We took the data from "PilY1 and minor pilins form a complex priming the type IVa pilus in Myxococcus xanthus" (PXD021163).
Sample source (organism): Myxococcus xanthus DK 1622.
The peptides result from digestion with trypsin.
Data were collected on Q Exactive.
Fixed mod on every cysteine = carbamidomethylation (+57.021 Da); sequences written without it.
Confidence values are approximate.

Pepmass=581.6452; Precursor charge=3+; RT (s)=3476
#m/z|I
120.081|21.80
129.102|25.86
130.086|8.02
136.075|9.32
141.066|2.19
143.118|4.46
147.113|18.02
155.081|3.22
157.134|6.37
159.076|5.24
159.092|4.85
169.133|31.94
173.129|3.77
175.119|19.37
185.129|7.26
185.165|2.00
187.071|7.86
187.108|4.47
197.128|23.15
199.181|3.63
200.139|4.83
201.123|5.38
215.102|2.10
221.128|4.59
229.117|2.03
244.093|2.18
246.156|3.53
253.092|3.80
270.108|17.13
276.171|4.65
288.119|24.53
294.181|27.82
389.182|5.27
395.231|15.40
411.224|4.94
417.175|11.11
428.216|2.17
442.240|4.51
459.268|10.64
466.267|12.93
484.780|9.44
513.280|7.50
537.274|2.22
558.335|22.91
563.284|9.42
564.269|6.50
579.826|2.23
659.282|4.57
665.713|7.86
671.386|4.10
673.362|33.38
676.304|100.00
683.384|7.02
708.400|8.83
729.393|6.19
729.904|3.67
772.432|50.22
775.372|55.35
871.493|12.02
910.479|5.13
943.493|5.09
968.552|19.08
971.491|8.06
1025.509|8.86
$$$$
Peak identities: y1 at 175.119 | y2 at 246.156 | y4 at 459.268 | y5 at 558.335 | y6 at 673.362 | y7 at 772.432 | y8 at 871.493 | y9 at 968.552 | y9^2 at 484.780 | b6 at 676.304 | b7 at 775.372 | b9 at 971.491 | y4-17 at 442.240 | b6-17 at 659.282 | a9 at 943.493 | internal VP-28 at 169.133 | internal DV-28 at 187.108 | internal VP at 197.128 | internal DV at 215.102 | internal AGD at 244.093 | internal DVPV at 411.224 | internal VDVN at 428.216 | imm. F at 120.081
Sequences that fit:
#1 RFEAGDVPVVDVNVAR (confidence 99%)
Modifications: none; Share of listed intensity explained: 58%; Protein: Cobalt-zinc-cadmium resistance protein (MXAN_0985, Q1DDM7); Organism: Myxococcus xanthus; Measured neutral mass: 1741.914 Da